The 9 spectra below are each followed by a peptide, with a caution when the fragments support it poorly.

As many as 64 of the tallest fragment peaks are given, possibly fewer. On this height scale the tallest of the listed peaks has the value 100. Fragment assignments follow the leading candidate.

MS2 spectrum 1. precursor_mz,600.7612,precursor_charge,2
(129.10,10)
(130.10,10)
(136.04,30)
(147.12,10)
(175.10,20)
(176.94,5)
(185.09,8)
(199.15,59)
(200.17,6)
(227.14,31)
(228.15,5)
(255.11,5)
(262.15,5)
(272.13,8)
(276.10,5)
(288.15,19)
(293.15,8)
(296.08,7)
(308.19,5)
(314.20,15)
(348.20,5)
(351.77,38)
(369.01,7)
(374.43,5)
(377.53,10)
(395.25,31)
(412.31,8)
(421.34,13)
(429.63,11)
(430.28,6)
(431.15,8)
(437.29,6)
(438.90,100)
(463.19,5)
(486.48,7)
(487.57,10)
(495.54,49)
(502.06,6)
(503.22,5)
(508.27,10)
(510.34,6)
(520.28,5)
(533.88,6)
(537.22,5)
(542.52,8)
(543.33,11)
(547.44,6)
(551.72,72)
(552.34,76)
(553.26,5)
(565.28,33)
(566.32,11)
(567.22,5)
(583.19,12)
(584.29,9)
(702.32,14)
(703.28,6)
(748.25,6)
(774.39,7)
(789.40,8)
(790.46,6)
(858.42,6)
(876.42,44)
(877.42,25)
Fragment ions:
m/z 129.10: y_1-H2O
m/z 147.12: y_1
m/z 308.19: b_3-NH3
m/z 314.20: y_2
m/z 395.25: y_7²⁺ or b_4-NH3
m/z 412.31: b_4
m/z 438.90: y_8²⁺
m/z 551.72: precursor-H3PO4²⁺
m/z 789.40: y_7
m/z 858.42: y_8-H2O
m/z 876.42: y_8
m/z 877.42: y_8+i
Best candidate: KVPSASDSDS[Phospho]K (confidence 0.80); alternatively other (confidence 0.20)

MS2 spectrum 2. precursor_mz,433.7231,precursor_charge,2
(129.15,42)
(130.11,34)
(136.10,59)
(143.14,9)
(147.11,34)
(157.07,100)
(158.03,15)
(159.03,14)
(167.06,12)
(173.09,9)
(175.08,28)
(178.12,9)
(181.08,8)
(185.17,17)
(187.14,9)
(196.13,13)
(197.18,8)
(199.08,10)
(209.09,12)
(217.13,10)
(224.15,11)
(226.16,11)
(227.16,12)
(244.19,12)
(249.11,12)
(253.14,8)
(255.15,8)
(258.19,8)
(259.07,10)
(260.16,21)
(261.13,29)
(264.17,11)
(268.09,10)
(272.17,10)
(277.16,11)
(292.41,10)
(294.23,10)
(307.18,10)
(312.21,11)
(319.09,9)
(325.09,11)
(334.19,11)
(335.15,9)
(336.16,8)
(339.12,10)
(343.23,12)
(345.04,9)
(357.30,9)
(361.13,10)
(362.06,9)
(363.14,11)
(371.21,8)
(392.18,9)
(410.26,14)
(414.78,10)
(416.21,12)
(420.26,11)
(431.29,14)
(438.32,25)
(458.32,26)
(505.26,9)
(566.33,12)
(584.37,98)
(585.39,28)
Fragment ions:
m/z 129.15: y_1-H2O
m/z 147.11: y_1
m/z 157.07: a_2
m/z 167.06: b_2-H2O
m/z 185.17: b_2
m/z 224.15: b_3-H2O
m/z 260.16: y_2
m/z 361.13: y_3
m/z 458.32: y_4
m/z 584.37: y_6-H3PO4
m/z 585.39: y_6-H3PO4+i
Best candidate: ALGS[Phospho]PTLK (confidence 0.99)
Explained intensity: 37%
Species: Mus musculus

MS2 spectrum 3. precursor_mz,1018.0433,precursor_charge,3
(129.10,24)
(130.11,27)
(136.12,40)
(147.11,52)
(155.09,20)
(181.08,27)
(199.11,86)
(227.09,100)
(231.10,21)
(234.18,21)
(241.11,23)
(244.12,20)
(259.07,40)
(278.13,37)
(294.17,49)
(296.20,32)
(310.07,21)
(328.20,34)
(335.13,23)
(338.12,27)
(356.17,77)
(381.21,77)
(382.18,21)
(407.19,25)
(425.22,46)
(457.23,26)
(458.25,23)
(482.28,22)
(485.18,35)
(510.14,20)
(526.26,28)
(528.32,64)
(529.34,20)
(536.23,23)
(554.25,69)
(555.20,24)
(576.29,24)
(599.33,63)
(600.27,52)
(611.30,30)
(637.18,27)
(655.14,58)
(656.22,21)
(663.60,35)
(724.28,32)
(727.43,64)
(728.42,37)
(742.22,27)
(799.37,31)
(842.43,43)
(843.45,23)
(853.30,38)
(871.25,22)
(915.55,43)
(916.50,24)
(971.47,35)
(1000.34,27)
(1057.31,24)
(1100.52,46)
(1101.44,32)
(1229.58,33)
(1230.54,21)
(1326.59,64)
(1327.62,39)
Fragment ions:
m/z 129.10: y_1-H2O
m/z 130.11: y_1-NH3
m/z 147.11: y_1
m/z 199.11: a_2
m/z 227.09: b_2
m/z 294.17: y_2
m/z 328.20: a_3
m/z 338.12: b_3-H2O
m/z 356.17: b_3
m/z 381.21: y_3
m/z 382.18: y_3+i
m/z 528.32: y_4
m/z 529.34: y_4+i
m/z 599.33: y_5
m/z 655.14: b_6-H3PO4
m/z 656.22: b_6-H3PO4+i
m/z 727.43: y_7
m/z 742.22: b_7-H3PO4
m/z 799.37: b_14²⁺
m/z 842.43: y_8
m/z 871.25: b_8-H3PO4
m/z 971.47: y_9
m/z 1057.31: b_19-H3PO4²⁺
m/z 1100.52: y_10
m/z 1101.44: y_10+i
m/z 1229.58: y_11
m/z 1230.54: y_11+i
m/z 1326.59: y_12
m/z 1327.62: y_12+i
Best candidate: [Gln->pyro-Glu]-QDEDS[Phospho]DSEM[Oxidation]GPPTEEPEEEDGAAFSFK (confidence 0.60); alternatively [Gln->pyro-Glu]-QDEDSDS[Phospho]EM[Oxidation]GPPTEEPEEEDGAAFSFK (confidence 0.35)
Positional isomers that this scan does not fully resolve.
Species: Mus musculus

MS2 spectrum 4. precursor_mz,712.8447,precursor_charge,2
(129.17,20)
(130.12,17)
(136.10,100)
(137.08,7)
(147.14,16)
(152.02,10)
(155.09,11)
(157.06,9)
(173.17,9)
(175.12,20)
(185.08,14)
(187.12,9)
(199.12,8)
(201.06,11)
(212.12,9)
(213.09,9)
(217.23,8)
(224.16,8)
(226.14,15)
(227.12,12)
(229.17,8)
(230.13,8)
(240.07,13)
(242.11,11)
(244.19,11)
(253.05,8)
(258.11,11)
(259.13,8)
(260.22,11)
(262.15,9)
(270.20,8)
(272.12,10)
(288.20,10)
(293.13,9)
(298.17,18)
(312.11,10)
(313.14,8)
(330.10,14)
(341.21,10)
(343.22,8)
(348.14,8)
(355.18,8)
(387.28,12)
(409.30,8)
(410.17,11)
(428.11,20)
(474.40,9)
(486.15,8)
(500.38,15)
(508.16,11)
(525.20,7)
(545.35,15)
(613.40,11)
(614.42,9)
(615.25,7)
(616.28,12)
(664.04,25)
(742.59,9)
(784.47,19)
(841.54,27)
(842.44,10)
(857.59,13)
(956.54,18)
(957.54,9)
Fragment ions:
m/z 175.12: y_1
m/z 244.19: y_2-H2O
m/z 258.11: b_3-H3PO4
m/z 262.15: y_2
m/z 474.40: y_4
m/z 486.15: b_5-H3PO4
m/z 545.35: y_5
m/z 616.28: y_6
m/z 664.04: precursor-H3PO4²⁺
m/z 784.47: y_8
m/z 841.54: y_9
m/z 842.44: y_9+i
m/z 956.54: y_10
m/z 957.54: y_10+i
Best candidate: TS[Phospho]SLDGPAAAVLSR (confidence 0.45); alternatively TSS[Phospho]LDGPAAAVLSR (confidence 0.40); alternatively T[Phospho]SSLDGPAAAVLSR (confidence 0.15)
Positional isomers that this scan does not fully resolve.
Species: Mus musculus

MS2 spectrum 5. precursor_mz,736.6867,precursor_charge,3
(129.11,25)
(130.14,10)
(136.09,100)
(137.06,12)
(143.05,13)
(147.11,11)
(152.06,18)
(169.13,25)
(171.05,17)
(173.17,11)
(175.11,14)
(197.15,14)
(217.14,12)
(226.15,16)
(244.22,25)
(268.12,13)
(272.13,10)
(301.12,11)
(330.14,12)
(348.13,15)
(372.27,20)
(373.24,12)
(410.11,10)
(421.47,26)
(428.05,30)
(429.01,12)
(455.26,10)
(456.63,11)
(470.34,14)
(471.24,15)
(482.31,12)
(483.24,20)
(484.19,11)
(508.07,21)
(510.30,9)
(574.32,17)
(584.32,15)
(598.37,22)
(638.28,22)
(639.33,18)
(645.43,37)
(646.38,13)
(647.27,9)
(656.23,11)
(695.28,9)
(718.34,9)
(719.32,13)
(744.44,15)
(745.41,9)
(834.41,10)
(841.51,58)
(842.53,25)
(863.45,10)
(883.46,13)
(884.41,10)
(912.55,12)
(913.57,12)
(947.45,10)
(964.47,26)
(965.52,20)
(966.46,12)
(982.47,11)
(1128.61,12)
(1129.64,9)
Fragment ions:
m/z 129.11: y_1-H2O
m/z 147.11: y_1
m/z 171.05: b_2
m/z 226.15: y_2-H2O
m/z 244.22: y_2
m/z 268.12: b_3-H2O
m/z 372.27: y_3
m/z 421.47: y_8²⁺
m/z 471.24: b_5
m/z 574.32: y_5
m/z 584.32: b_6
m/z 645.43: y_6
m/z 646.38: y_6+i
m/z 744.44: y_7
m/z 745.41: y_7+i
m/z 841.51: y_8
m/z 842.53: y_8+i
m/z 883.46: b_9-H3PO4
m/z 912.55: y_9
m/z 982.47: b_10-H3PO4 or b_20-H3PO4²⁺
m/z 1128.61: y_11
m/z 1129.64: y_11+i
Best candidate: VADGQIS[Phospho]TEVSEAPVASDKPK (confidence 0.55); alternatively VADGQIST[Phospho]EVSEAPVASDKPK (confidence 0.40)
Positional isomers that this scan does not fully resolve.
Species: Mus musculus

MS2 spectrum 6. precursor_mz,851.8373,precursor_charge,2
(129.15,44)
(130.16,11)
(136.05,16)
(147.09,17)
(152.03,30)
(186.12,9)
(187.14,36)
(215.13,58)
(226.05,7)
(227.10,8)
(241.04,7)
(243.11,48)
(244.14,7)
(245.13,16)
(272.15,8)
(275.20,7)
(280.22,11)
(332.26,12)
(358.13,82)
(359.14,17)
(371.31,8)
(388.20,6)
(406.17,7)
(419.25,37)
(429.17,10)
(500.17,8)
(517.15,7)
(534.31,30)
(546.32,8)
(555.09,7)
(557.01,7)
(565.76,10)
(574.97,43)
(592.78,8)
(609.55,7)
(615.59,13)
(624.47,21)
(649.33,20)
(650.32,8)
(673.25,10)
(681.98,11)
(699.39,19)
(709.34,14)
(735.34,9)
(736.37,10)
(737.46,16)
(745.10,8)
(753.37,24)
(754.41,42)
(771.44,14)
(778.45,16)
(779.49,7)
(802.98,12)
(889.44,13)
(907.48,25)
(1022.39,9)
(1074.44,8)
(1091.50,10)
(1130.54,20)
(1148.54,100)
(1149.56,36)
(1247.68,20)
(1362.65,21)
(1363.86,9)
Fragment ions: -
Best candidate: no reliable match

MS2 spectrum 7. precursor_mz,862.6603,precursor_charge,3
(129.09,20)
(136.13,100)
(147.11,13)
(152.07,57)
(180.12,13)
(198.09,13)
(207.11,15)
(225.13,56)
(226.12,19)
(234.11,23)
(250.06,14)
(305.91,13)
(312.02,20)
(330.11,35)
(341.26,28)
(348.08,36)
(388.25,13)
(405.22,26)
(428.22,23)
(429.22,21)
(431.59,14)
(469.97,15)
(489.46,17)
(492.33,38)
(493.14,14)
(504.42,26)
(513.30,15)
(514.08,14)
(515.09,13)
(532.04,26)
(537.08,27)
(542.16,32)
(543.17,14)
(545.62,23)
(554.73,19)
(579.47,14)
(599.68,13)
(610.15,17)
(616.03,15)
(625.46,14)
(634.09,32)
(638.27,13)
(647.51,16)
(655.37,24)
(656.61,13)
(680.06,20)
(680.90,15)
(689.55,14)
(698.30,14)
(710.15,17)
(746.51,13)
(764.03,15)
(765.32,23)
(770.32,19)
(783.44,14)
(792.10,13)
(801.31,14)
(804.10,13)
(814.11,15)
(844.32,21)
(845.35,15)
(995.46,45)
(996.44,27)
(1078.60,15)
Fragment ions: -
Best candidate: no reliable match

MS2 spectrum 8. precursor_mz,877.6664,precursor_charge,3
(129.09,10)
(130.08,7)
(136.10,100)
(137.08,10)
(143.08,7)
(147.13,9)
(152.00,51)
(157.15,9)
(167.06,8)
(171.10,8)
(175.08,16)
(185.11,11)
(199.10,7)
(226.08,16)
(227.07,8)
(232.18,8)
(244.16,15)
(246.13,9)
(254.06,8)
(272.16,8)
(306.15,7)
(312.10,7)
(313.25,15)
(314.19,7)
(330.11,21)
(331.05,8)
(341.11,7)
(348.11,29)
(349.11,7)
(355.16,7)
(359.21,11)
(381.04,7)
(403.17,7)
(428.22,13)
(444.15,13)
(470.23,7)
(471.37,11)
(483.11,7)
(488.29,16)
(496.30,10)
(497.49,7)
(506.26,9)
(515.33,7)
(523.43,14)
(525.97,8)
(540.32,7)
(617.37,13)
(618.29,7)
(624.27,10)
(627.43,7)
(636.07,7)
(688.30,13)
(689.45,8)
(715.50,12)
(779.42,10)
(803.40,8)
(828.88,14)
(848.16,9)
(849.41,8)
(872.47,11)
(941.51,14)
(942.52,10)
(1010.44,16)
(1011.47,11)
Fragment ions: -
Best candidate: unidentified

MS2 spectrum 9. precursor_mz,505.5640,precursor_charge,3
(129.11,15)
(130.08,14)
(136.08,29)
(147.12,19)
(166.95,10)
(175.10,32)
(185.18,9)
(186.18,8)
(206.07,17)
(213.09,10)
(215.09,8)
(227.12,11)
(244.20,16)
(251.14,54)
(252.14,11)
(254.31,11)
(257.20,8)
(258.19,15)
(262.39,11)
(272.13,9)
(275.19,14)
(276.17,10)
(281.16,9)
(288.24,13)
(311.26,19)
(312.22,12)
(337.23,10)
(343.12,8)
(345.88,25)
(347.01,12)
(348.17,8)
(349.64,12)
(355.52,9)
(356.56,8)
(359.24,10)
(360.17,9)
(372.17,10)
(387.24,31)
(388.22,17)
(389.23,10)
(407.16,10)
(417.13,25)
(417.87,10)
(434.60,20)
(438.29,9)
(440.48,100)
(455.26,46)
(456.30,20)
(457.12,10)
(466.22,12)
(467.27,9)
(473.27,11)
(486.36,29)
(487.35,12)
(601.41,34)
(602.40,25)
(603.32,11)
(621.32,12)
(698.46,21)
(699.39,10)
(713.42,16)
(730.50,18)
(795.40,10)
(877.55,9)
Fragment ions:
m/z 175.10: y_1
m/z 227.12: b_2-NH3
m/z 244.20: b_2
m/z 288.24: y_2
m/z 372.17: b_3
m/z 387.24: y_3
m/z 455.26: b_4-H3PO4
m/z 466.22: b_8-H3PO4²⁺
m/z 486.36: y_4
m/z 487.35: y_4+i
m/z 601.41: y_5
m/z 698.46: y_6
m/z 699.39: y_6+i
Best candidate: SRQT[Phospho]PS[Phospho]PDVVLR (confidence 0.99)
Explained intensity: 26%
Species: Mus musculus

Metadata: Taxonomy: Mus musculus. Mass spectrometer: Orbitrap Fusion Lumos. Low-resolution MS/MS; allow 0.5 m/z on fragment masses.